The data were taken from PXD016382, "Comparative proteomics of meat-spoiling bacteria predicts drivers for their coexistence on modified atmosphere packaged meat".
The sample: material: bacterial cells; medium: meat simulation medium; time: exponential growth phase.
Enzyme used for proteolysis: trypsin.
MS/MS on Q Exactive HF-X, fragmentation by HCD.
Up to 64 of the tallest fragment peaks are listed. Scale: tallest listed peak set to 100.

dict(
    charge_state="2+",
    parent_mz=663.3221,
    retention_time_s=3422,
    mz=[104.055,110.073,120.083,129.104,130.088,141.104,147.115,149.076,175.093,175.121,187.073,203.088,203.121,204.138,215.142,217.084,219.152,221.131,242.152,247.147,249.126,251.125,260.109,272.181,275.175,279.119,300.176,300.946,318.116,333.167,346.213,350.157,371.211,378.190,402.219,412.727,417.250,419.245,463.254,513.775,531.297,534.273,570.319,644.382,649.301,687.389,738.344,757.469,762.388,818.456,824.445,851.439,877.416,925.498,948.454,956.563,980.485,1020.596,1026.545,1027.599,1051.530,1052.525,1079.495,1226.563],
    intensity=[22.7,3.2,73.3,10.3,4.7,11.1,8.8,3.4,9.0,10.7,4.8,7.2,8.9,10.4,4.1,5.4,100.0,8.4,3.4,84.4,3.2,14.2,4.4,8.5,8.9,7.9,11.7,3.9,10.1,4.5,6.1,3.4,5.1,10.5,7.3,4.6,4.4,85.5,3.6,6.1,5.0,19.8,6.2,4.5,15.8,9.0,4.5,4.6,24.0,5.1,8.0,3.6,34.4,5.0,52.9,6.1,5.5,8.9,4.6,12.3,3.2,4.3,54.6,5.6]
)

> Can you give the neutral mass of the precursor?
M = (m/z − 1.00728) × 2 = 1324.630 Da.

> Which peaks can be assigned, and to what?
y1 +R (175.121); y3 +PF (419.245); y4 +D (534.273); y5 +D (649.301); y6 +L (762.388); y7 +D (877.416); y8 +A (948.454); y9 +M (1079.495); y10 +F (1226.563); b2 +VF (247.147); b3 +M (378.190); y3-NH3 (402.219); a2 (219.152); int(MA-CO) (175.093); int(AD) (187.073); int(MA) (203.088); int(FM-CO) (251.125); int(FM) (279.119); int(MAD) (318.116); int(FMA) (350.157); imm M (104.055); imm F (120.083)

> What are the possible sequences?
VFMADLDDPFR
Confidence: 99%
Next best: n/a
Probably mixed in: LWAAQLINAAQK, charge 2, m/z 663.89; its peaks: y1 (147.115); y2 (275.175); b2 (300.176); y3 (346.213); b3 (371.211); y4 (417.250); y5 (531.297); y6 (644.382); y7 (757.469); y9 (956.563); y10 (1027.599)